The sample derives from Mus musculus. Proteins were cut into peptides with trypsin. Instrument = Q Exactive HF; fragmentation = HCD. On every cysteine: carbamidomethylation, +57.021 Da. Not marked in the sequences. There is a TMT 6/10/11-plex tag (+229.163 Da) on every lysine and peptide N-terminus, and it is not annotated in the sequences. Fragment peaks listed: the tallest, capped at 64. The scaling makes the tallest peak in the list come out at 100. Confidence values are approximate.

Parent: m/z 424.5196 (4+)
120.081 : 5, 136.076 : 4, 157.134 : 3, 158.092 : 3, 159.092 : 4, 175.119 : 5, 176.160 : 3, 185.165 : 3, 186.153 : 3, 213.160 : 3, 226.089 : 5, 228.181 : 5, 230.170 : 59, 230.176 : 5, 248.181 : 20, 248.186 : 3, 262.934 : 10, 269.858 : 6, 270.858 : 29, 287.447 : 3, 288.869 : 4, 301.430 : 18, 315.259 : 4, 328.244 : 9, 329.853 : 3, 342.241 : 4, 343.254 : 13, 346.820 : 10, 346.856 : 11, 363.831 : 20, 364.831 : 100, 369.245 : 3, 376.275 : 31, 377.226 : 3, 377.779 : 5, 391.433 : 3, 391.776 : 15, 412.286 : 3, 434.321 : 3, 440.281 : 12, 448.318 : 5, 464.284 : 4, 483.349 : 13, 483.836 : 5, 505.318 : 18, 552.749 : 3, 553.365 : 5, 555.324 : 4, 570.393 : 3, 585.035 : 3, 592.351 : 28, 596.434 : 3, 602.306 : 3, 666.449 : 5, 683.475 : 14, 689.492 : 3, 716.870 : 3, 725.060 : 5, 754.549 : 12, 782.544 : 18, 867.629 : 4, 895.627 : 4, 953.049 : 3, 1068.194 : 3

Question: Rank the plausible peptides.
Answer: RALIVLAHSEK [90%]

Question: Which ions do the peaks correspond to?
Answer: 230.170 = cleaved tag; 342.241 = b4++; 376.275 = y1; 391.776 = b5++; 440.281 = b2-NH3; 448.318 = b6++; 483.836 = b7++; 505.318 = y2; 553.365 = b3-NH3; 570.393 = b3; 592.351 = y3; 666.449 = b4-NH3; 683.475 = b4; 754.549 = a5; 782.544 = b5; 867.629 = a6; 895.627 = b6

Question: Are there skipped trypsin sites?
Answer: The sequence shows 1: after R1.